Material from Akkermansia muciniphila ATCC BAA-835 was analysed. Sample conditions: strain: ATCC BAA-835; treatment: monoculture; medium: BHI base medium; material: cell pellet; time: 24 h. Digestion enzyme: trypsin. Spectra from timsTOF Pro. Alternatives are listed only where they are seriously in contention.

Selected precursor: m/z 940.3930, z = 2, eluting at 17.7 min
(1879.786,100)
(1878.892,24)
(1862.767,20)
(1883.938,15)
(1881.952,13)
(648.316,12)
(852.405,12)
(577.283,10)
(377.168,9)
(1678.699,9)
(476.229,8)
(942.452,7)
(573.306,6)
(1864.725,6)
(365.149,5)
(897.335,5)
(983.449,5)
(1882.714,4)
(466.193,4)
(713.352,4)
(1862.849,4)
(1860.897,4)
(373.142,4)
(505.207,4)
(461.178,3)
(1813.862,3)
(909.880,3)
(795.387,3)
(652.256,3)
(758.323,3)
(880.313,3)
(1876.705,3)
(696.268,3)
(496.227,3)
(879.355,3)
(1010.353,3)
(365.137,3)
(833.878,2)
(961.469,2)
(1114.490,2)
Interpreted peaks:
  377.168 y3 +DDK
  476.229 y4 +V
  577.283 y5 +T
  648.316 y6 +A
  795.387 y7 +F
  852.405 y8 +G
  983.449 y9 +M
  1114.490 y10 +M
  758.323 y14^2+
  1678.699 y15 +Y
  365.149 b3 +SNY
  466.193 b4 +T
  652.256 b6 +GE
  897.335 b8 +NM
  505.207 b5-18
  880.313 b8-17
  1010.353 b9-18
  1879.786 parent
First choice: SNYTGENMMGFATVDDK, very high
Mods: none
Elemental formula: C78H118N20O30S2
Calculated mass: 1878.7764 Da
Matched intensity: 59%
Bond coverage: 12 of 16
Protein's organism: Akkermansia muciniphila
Order taken from the database: S1-N2, G5-E6, D15-K17